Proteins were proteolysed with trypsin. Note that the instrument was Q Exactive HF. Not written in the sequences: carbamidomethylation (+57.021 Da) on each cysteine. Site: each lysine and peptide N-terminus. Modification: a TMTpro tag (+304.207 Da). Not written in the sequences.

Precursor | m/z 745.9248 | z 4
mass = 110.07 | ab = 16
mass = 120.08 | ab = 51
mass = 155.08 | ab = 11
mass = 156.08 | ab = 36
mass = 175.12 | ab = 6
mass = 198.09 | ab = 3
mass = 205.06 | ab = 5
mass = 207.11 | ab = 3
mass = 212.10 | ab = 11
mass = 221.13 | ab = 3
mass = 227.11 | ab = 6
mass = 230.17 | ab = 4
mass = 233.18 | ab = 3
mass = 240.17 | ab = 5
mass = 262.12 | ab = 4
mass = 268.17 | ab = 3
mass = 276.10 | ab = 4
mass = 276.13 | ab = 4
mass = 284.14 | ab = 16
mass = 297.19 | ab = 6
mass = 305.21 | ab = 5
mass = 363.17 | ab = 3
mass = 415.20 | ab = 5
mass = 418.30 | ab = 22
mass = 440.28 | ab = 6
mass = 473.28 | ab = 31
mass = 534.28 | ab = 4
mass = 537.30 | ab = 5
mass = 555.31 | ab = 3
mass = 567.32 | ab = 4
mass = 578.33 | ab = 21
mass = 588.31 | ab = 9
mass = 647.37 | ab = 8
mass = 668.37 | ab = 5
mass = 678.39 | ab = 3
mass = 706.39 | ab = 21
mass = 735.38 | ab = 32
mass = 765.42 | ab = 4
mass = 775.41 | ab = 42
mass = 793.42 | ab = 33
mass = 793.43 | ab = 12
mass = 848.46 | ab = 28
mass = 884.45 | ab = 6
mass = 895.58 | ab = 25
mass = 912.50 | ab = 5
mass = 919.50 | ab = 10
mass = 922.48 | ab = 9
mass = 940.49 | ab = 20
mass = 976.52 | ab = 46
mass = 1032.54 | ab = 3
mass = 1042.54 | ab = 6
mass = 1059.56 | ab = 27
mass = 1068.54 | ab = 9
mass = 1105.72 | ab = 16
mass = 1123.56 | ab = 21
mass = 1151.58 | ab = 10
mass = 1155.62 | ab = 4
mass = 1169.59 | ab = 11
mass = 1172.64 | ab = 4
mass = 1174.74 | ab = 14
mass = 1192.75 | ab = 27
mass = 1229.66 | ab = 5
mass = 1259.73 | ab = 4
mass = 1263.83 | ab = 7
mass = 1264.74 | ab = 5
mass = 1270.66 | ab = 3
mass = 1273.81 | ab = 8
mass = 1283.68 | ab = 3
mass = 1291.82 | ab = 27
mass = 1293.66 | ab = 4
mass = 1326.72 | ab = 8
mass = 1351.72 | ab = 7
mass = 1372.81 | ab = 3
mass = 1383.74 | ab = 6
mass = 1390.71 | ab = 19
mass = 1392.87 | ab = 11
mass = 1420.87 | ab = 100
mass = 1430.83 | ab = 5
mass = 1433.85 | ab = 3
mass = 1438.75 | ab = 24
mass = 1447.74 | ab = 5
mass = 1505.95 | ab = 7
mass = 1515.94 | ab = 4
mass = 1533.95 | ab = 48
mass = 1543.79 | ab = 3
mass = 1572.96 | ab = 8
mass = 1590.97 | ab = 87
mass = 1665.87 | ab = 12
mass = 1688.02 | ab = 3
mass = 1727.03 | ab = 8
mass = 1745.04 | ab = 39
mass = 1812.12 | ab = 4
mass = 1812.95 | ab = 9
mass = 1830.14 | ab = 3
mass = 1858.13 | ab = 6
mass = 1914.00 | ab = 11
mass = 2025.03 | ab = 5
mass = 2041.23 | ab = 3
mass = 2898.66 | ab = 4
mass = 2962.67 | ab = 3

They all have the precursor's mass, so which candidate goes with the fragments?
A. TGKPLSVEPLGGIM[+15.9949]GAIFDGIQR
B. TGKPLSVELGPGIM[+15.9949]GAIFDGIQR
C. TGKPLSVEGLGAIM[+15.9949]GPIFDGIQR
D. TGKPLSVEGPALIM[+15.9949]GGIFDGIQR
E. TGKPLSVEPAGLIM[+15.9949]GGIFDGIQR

B
A count of matched b and y ions gives 18 for A, 21 for B, 13 for C, 12 for D and 12 for E.

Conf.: 99%
Peak identities: 1420.87 b8; 1590.97 b10; 120.08 F immonium; 1533.95 b9; 976.52 y9; 1745.04 b12; 735.38 y6; 473.28 y4; 848.46 y7; 1192.75 b6; 1291.82 b7; 1059.56 y10-CH4SO; 895.58 b3; 1123.56 y10; 1390.71 y13; 1105.72 b5; 1174.74 b6-H2O; 1392.87 a8; 212.10 internal GPG; 155.08 internal GP; 919.50 y8; 588.31 y5; 1572.96 b10-H2O; 1273.81 b7-H2O; 1326.72 y13-CH4SO; 1727.03 b12-H2O; 1505.95 a9; 1263.83 a7; 175.12 y1; 1383.74 y14-CH4SO; 1858.13 b13; 1229.66 y12-CH4SO; 1447.74 y14; 305.21 cleaved tag; 205.06 internal M[+15.9949]G; 415.20 internal PGIM[+15.9949]; 1172.64 y11-CH4SO; 276.10 internal M[+15.9949]GA; 1515.94 b9-H2O; 1293.66 y12; 1688.02 b11; 268.17 internal LGP; 1830.14 a13; 1543.79 y15-NH3